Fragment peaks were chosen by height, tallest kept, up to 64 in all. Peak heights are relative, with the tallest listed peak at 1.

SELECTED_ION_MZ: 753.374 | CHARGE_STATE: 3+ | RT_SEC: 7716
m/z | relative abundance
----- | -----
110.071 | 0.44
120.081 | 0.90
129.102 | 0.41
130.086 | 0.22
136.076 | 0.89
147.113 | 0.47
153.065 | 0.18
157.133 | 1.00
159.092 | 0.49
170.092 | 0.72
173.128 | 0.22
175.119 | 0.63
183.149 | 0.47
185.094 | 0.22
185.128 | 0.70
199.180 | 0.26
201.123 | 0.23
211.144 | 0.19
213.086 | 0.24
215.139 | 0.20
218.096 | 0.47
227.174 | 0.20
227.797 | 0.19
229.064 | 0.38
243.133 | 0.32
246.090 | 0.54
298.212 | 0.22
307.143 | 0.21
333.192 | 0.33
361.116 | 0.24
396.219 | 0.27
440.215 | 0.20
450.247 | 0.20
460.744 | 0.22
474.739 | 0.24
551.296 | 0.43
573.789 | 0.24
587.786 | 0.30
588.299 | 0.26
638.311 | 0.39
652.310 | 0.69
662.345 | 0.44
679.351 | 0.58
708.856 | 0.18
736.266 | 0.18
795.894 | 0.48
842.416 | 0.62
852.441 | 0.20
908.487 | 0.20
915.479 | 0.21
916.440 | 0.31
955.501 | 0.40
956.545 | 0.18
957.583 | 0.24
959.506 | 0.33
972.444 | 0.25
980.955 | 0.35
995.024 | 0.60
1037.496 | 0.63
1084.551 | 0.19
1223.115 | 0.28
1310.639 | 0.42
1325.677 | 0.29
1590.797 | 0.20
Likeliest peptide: ALLELQLEPEELYQTFQR plus a potassium ion in place of a proton (+37.956 Da), site not determined
Estimated probability: 0.45
Other contenders: ALLELQLEPEEIYQTFQR + a potassium ion in place of a proton (+37.956 Da) (site open) [0.45]
Mass alone cannot separate the I and L versions.
Assignments, taking the likeliest candidate:
- imm(F), 120.081
- imm(Y), 136.076
- a2, 157.133
- y1, 175.119
- b2, 185.128
- b3, 298.212
- y3, 450.247
- y4, 551.296
- y5, 679.351
- y6, 842.416
- y14++, 916.440
- y7, 955.501
- y15-NH3++, 972.444
- y15++, 980.955
- y16++, 1037.496
- y8, 1084.551
- y10, 1310.639

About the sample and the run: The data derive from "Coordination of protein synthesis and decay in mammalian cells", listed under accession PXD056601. The material is from Mus musculus. Protease for the digest: trypsin. How were the spectra acquired? On Orbitrap Exploris 480, using HCD.